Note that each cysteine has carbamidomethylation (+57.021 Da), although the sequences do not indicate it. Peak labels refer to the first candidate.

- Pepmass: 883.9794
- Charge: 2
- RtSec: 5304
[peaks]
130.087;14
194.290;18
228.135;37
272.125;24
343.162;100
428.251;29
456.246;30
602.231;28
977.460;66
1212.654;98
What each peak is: 343.16 is b3; 1212.65 is y12; 228.14 is b2; 456.25 is b4; 428.25 is a4; 272.13 is internal-K(+27.99)D; 130.09 is y1-NH3
Candidate: AK(+27.99)DIVPGDIVEIAVGDK, 35%

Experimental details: The analysed material came from Mus musculus. Sample details: material: soleus muscle fiber sarcoplasm, laser-microdissected; extract: tryptic digest. Protease: trypsin. Acquisition instrument: Q Exactive.